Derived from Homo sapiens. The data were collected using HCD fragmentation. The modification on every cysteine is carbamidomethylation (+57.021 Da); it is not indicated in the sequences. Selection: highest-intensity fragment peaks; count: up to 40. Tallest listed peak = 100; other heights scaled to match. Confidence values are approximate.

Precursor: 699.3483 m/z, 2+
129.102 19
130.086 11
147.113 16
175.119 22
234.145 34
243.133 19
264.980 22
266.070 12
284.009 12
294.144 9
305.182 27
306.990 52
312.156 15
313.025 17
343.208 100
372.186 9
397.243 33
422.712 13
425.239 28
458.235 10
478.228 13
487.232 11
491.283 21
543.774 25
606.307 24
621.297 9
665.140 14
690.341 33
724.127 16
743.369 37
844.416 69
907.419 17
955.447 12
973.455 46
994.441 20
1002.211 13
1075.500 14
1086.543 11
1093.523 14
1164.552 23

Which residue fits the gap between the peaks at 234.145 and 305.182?
The gap comes to 71.037. The residue that fits is alanine (A), residue mass 71.037.

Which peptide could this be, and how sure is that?
[Gln->pyro-Glu]-QSLLETHDSVASK
Estimated probability: 0.99
Alternative assignments: none in contention

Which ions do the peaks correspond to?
{"147.113": "y1+", "234.145": "y2+", "305.182": "y3+", "491.283": "y5+", "606.307": "y6+", "743.369": "y7+", "372.186": "y7++", "844.416": "y8+", "422.712": "y8++", "973.455": "y9+", "487.232": "y9++", "1086.543": "y10+", "543.774": "y10++", "312.156": "b3+", "425.239": "b4+", "907.419": "b8+", "994.441": "b9+", "1093.523": "b10+", "1164.552": "b11+", "129.102": "y1-H2O+", "130.086": "y1-NH3+", "955.447": "y9-H2O+", "478.228": "y9-H2O++", "294.144": "b3-H2O+", "1075.500": "b10-H2O+", "397.243": "a4+", "690.341": "prec-H2O++", "243.133": "internal LE"}

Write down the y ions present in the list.
y1, y2, y3, y5, y6, y7, y8, y9 and y10.

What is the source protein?
MAGUK p55 subfamily member 2 (MPP2, Q14168), residues 125 to 137.